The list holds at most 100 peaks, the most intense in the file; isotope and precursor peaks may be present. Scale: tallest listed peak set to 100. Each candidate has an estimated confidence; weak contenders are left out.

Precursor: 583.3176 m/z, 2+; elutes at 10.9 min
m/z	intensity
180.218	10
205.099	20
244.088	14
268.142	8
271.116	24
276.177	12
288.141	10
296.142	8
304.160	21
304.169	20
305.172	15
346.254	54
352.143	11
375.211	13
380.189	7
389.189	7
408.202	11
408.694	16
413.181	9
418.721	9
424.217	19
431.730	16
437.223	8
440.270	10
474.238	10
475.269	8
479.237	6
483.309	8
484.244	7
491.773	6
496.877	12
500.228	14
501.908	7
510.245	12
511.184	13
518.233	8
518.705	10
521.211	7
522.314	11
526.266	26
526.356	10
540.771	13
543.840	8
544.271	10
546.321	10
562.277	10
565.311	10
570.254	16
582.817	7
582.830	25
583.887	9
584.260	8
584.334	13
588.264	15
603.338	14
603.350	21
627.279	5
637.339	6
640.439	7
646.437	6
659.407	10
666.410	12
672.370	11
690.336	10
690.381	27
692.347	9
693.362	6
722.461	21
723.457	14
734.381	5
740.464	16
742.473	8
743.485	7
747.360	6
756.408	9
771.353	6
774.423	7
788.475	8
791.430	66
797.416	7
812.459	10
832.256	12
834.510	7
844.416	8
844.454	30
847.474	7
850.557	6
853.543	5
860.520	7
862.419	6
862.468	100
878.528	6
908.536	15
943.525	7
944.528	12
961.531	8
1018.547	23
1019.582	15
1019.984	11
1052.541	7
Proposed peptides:
- FGVATSGAEAKK (confidence 99%)
Monoisotopic mass: 1164.6139 Da | Precursor mass error: +5.8 ppm | Explained intensity: 30% | Neutral mass: 1164.621 Da | Stretches of unproven order: A8-K12
Interpreted peaks: y5 = 546.321 | y6 = 603.350 | y7 = 690.381 | y8 = 791.430 | y9 = 862.468 | y9(2+) = 431.730 | y10 = 961.531 | y11 = 1018.547 | b2 = 205.099 | b3 = 304.169 | b4 = 375.211 | y7-H2O = 672.370 | y9-H2O = 844.454 | y10-H2O = 943.525 | a3 = 276.177

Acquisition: For digestion, trypsin was used. The mass spectrometer used for acquisition was timsTOF Pro.